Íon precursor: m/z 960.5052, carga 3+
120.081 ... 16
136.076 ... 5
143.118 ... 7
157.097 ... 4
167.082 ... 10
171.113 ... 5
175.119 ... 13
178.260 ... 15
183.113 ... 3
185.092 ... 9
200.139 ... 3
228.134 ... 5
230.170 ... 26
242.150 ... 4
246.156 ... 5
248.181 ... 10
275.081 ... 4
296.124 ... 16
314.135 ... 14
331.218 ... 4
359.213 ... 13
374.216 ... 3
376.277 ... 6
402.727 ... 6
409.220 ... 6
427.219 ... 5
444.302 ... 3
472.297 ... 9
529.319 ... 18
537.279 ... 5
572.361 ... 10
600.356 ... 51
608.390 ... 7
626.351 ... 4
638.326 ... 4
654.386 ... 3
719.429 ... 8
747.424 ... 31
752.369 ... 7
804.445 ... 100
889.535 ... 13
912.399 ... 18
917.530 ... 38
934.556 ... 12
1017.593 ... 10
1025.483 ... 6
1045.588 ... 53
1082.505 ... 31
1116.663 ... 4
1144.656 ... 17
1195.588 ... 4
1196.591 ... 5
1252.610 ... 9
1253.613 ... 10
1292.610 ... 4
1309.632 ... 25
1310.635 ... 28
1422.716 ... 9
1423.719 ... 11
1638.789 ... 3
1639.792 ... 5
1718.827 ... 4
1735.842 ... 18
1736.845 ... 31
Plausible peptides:
#1 [+229.1629]-ELGAFGLQVPSELGGLGLC[+57.0215]NTQYAR	99%
Modifications: a TMT 6/10/11-plex tag on the N-terminus and carbamidomethylation on C19
Error: +3.0 ppm
Bond coverage: 23 of 24
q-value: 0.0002
Taxon: Cricetulus griseus
Precursor neutral mass: 2878.494 Da
Stretches of unproven order: S11-E12
Explained peaks: {"120.081": "imm. F", "136.076": "imm. Y", "143.118": "internal-LG-28", "157.097": "internal-PS-28", "167.082": "internal-PS-18", "171.113": "internal-LG", "175.119": "y1", "185.092": "internal-PS", "200.139": "internal-QV-28", "228.134": "internal-QV", "230.170": "whole tag", "242.150": "internal-LQ", "246.156": "y2", "275.081": "internal-C[+57.0215]N", "296.124": "internal-PSE-18", "314.135": "internal-PSE", "331.218": "a1", "359.213": "b1", "409.220": "y3", "427.219": "internal-PSEL", "444.302": "a2", "472.297": "b2", "529.319": "b3", "537.279": "y4", "572.361": "a4", "600.356": "b4", "638.326": "y5", "719.429": "a5", "747.424": "b5", "752.369": "y6", "804.445": "b6", "889.535": "a7", "912.399": "y7", "917.530": "b7", "1017.593": "a8", "1025.483": "y8", "1045.588": "b8", "1082.505": "y9", "1116.663": "a9", "1144.656": "b9", "1195.588": "y10", "1196.591": "y10+i", "1252.610": "y11", "1253.613": "y11+i", "1292.610": "y12-17", "1309.632": "y12", "1310.635": "y12+i", "1422.716": "y13", "1423.719": "y13+i", "1638.789": "y15", "1639.792": "y15+i", "1718.827": "y16-17", "1735.842": "y16", "1736.845": "y16+i"}

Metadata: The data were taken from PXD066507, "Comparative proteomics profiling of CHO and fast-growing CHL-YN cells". The sample analysed here came from Cricetulus griseus. The sample: tmt channels: CHO-K1-IgG cells, CHL-YN-IgG cells, lung tissue (triplicates); fraction: 12. The proteins had been digested by trypsin. Note that the data were acquired on Orbitrap Fusion Lumos with HCD fragmentation.